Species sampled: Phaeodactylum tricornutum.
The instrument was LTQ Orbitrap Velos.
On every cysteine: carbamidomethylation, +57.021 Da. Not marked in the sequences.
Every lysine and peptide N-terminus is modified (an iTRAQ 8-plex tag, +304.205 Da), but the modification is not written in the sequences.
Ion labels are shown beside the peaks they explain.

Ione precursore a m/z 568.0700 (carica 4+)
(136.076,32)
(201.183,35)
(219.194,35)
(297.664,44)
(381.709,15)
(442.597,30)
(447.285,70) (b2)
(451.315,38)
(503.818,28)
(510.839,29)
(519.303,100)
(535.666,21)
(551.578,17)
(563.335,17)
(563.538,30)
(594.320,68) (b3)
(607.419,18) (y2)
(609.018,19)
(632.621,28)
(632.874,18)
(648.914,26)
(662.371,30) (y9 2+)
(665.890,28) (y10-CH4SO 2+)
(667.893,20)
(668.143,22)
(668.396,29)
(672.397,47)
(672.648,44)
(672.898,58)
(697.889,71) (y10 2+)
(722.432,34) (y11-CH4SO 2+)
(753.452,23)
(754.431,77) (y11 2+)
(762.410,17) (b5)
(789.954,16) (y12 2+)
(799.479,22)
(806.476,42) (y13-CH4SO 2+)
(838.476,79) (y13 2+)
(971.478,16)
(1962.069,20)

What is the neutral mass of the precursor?
(m/z − 1.00728) × 4 = 2268.251 Da.

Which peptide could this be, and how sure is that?
AAM(ox)PALANAM(ox)VIGDKR (very high, 99%)

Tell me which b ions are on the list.
b2, b3 and b5.

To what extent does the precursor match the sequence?
A theoretical m/z of 568.0709 puts the error at -1.5 ppm.

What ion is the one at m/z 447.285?
m/z 447.285 represents b2, namely the first 2 residues (AA), charge 1+.